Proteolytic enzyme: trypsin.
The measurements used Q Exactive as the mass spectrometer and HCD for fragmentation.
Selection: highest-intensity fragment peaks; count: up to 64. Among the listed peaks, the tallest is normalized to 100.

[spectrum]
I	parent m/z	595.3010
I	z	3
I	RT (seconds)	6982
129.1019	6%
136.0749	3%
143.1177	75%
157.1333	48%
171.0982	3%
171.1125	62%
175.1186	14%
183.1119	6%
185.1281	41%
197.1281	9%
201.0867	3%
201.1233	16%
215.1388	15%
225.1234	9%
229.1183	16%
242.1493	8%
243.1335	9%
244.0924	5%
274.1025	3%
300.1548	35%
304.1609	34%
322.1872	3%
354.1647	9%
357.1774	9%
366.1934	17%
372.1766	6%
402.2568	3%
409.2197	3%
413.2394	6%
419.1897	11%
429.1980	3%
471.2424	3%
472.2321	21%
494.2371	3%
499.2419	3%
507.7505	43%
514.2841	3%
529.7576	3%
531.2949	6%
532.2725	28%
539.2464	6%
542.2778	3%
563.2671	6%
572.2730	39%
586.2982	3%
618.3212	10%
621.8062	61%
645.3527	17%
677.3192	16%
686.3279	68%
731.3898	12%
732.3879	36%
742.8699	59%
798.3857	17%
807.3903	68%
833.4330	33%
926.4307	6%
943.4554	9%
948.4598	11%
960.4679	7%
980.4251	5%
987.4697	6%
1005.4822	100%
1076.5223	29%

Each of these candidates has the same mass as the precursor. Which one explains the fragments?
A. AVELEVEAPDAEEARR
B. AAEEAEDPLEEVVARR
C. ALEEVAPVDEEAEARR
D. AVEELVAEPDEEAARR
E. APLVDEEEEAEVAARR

Candidate A.

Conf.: 99%
Peaks accounted for:
- a2, 143.1177
- y14^2, 807.3903
- y12^2, 686.3279
- b2, 171.1125
- y11^2, 621.8062
- y13^2, 742.8699
- y9^2, 507.7505
- y10^2, 572.2730
- b3, 300.1548
- y8^2, 472.2321
- y6^2, 366.1934
- y14-18^2, 798.3857
- y12-18^2, 677.3192
- internal VE-28, 201.1233
- internal VE, 229.1183
- internal EL-28, 215.1388
- y1, 175.1186
- internal EL, 243.1335
- y8, 943.4554
- internal EL-18, 225.1234
- internal ELE-18, 354.1647
- y10-18^2, 563.2671
- internal ELE, 372.1766
- y8-17, 926.4307
- y4, 531.2949
- b4, 413.2394
- y3, 402.2568
- a5, 514.2841
- internal EVEA, 429.1980
- internal VELE, 471.2424
- b5, 542.2778
- internal EA, 201.0867
- y9-17^2, 499.2419